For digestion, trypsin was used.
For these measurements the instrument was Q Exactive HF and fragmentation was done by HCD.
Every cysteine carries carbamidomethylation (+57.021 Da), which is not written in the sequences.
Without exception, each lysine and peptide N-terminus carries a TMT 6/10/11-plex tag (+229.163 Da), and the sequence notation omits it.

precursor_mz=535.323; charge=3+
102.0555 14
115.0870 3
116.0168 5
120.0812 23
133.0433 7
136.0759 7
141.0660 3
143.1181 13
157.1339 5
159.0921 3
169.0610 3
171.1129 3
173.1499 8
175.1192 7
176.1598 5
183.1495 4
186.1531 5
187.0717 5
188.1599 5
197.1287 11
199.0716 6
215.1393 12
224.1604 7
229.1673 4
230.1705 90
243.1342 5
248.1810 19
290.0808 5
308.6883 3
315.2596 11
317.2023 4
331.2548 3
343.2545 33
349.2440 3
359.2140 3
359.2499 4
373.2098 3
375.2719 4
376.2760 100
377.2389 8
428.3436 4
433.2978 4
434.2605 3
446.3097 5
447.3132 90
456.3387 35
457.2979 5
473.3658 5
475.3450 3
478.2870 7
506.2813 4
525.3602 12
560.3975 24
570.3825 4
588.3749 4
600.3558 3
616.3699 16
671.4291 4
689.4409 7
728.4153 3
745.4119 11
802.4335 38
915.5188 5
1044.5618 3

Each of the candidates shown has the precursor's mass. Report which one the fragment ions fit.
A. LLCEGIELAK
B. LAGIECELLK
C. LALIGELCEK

A. For the b and y ions, the match counts are 12 for A, 2 for B and 2 for C.

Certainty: high
Peak assignments: y1 376.2760, y2 447.3132, y2²⁺ 224.1604, y3 560.3975, y4 689.4409, b1 343.2545, b2 456.3387, b3 616.3699, b4 745.4119, b5 802.4335, b6 915.5188, b7 1044.5618, y1-NH3 359.2499, y4-H2O 671.4291, a1 315.2596, a2 428.3436, a3 588.3749, internal-GI-CO 143.1181, internal-EG-H2O 169.0610, internal-GI 171.1129, internal-EG 187.0717, internal-IE-CO 215.1393, internal-IE 243.1342, internal-CE 290.0808, Imm-E 102.0555, Imm-C(cam) 133.0433, cleaved tag 230.1705